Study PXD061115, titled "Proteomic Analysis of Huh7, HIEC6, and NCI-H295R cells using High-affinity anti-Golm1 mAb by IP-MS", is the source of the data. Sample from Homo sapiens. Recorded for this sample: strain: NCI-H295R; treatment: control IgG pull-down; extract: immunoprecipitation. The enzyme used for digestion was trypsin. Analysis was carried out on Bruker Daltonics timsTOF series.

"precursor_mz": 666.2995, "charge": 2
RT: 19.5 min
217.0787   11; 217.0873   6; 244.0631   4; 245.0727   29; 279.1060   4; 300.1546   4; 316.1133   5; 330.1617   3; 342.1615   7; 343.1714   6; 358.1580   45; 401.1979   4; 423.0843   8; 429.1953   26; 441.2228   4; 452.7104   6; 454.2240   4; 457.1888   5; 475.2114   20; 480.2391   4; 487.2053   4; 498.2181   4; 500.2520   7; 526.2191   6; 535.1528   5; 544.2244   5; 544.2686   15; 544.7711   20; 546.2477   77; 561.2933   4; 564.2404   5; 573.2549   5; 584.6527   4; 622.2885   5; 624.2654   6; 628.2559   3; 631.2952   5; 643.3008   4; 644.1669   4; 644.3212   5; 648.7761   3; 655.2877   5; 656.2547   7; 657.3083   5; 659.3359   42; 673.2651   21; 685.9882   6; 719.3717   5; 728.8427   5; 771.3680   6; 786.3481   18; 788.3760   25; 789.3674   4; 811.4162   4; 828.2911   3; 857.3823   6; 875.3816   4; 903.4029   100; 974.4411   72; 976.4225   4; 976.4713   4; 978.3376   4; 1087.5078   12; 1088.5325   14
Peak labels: 475.2114 y5, 546.2477 y6, 659.3359 y7, 788.3760 y8, 903.4029 y9, 974.4411 y10, 1087.5078 y11, 544.2686 y11++, 245.0727 b2, 358.1580 b3, 429.1953 b4, 544.2244 b5, 673.2651 b6, 786.3481 b7, 857.3823 b8, 526.2191 b5-H2O, 217.0787 a2, 330.1617 a3, 300.1546 int. LAD, 316.1133 int. ADE, 544.7711 y11++ isotope
Best match: DELADEIAN[Ammonia-loss]SSGK (confidence 70%)